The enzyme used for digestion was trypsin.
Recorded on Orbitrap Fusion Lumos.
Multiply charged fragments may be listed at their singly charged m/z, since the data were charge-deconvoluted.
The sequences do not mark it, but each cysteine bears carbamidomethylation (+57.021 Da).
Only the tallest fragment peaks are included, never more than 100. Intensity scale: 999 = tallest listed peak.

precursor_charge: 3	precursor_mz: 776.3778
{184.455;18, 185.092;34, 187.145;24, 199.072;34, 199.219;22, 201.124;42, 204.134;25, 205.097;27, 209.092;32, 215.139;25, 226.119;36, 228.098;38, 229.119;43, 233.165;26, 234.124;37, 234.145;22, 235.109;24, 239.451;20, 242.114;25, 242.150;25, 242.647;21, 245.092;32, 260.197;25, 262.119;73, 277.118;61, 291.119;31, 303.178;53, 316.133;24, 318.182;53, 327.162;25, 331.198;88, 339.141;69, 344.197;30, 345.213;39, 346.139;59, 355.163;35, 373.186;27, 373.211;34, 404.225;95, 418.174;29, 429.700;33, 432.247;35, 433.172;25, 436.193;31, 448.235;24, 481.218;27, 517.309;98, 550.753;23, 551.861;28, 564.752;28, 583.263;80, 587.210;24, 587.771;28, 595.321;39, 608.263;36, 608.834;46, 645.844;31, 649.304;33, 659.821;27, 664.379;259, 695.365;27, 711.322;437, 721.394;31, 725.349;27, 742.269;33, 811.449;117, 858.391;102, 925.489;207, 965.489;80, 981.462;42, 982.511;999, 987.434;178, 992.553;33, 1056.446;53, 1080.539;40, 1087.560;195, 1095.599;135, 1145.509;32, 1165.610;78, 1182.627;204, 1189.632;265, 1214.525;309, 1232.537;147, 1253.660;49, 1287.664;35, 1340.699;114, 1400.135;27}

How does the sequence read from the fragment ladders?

The precursor has m/z 776.3778 and charge 3+, which gives a neutral mass of 2326.112 Da.

y series (read from the C-terminus; start 19.018, water plus a proton):
y(n) 303.178: +284.160 = a gap that could be Q + R
y(n) 404.225: +101.047 = T
y(n) 517.309: +113.084 = L/I
y(n) 664.379: +147.070 = F
y(n) 811.449: +147.070 = F
y(n) 925.489: +114.040 = N
y(n) 982.511: +57.022 = G
y(n) 1095.599: +113.088 = L/I
y(n) 1182.627: +87.028 = S
y(n) 1253.660: +71.033 = A
y(n) 1340.699: +87.039 = S
Subtract the last y ion from the whole peptide (MH+): 986.42 = an unassigned stretch

b series | from N-terminus | start H+ (1.007):
b(n) 339.141: +338.134 = an unassigned stretch
b(n) 436.193: +97.052 = P
b(n) 583.263: +147.070 = F
b(n) 711.322: +128.059 = Q
b(n) 858.391: +147.069 = F
b(n) 987.434: +129.043 = E
b(n) 1145.509: +158.075 = a gap that could be A + S, or G + T
b(n) 1232.537: +87.028 = S

Result: [338.134 Da]PFQFESASLGNFFLT[284.160 Da], incomplete where a mass is shown. Mass does not tell L from I, so L stands for either.

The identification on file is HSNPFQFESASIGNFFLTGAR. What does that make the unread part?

The gap of 338.134 is HSN, calculated 338.134.
The gap of 284.160 is GAR, calculated 284.160.
Total: 2326.113 Da calculated, 2326.112 Da from the precursor.

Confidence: 99%
Identified fragments:
187.15	internal LT-CO
201.12	internal SI
215.14	internal LT
234.12	internal NF-CO
262.12	internal NF
277.12	internal FE
303.18	y3
339.14	b3
373.19	internal PFQ
404.23	y4
429.70	b7²⁺
436.19	b4
517.31	y5
583.26	b5
608.26	b11-NH3²⁺
664.38	y6
711.32	b6
811.45	y7
858.39	b7
925.49	y8
965.49	y9-NH3
982.51	y9
987.43	b8
1056.45	b9-H2O
1095.60	y10
1145.51	b10
1165.61	y11-NH3
1182.63	y11
1214.53	b11-H2O
1232.54	b11
1253.66	y12
1340.70	y13